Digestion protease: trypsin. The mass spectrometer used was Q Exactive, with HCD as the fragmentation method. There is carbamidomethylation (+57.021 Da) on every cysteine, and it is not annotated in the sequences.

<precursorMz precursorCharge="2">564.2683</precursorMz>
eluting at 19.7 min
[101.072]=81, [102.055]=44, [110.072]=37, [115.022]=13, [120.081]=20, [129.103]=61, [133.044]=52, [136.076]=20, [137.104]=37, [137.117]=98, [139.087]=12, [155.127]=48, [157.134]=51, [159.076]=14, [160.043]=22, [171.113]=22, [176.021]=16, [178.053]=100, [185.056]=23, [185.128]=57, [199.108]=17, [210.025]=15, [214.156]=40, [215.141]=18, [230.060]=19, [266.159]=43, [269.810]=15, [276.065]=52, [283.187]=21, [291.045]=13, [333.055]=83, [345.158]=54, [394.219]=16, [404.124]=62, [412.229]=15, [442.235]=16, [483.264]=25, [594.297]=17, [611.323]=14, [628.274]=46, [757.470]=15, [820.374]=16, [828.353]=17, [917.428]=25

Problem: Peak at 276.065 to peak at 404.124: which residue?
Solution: The residue matching the gap of 128.059 is glutamine (Q), residue mass 128.059.

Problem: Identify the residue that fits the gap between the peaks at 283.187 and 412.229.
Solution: Difference 129.042, in line with glutamate (E) (residue mass 129.043).

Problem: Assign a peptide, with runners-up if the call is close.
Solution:
* CDQLQAEQK(+8.01) (confidence 99%)

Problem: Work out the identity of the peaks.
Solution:
| m/z | ion |
|---|---|
| 101.072 | Imm-Q |
| 102.055 | Imm-E |
| 133.044 | a1 |
| 137.117 | y1-H2O |
| 155.127 | y1 |
| 266.159 | y2-NH3 |
| 276.065 | b2 |
| 283.187 | y2 |
| 394.219 | y3-H2O |
| 404.124 | b3 |
| 412.229 | y3 |
| 483.264 | y4 |
| 594.297 | y5-NH3 |
| 611.323 | y5 |

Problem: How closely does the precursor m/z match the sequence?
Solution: A theoretical m/z of 564.2657 puts the error at +4.6 ppm.

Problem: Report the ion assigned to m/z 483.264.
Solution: m/z 483.264 is assigned as y4, that is, the last 4 residues (AEQK), charge 1+.

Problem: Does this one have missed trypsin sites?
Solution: Zero.